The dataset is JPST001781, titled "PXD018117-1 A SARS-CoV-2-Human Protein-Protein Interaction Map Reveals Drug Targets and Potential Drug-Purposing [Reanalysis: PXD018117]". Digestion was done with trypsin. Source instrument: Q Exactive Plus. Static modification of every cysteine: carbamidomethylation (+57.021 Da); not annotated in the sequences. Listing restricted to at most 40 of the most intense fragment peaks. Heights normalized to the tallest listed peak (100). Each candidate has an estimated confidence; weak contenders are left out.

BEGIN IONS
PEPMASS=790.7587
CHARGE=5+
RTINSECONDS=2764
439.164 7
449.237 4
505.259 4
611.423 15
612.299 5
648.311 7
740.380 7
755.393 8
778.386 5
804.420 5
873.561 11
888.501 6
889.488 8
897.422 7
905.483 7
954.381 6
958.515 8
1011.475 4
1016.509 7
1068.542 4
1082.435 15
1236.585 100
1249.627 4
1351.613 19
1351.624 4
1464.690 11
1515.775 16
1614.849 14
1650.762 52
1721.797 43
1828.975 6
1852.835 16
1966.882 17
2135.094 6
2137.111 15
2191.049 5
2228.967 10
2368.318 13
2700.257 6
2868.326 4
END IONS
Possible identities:
- GSMYMQQQQPLLSTQDFNMAADIDPQNADVYHHR [0.90]
PTMs: none
Monoisotopic mass: 3948.7618 Da
Precursor error: -1.2 ppm
Stretches of unproven order: G1-Y4, M5-Q8, P10-Q15, D16-F17, A21-D22, P25-Q26, N27-V30, H32-R34
Assignments:
y3: 449.237
y4: 612.299
y8: 1011.475
y10: 1236.585
y11: 1351.613
y12: 1464.690
y14: 1650.762
y16: 1852.835
y17: 1966.882
y25: 2868.326
b4: 439.164
b8: 954.381
b9: 1082.435
b15: 1721.797
b19: 2228.967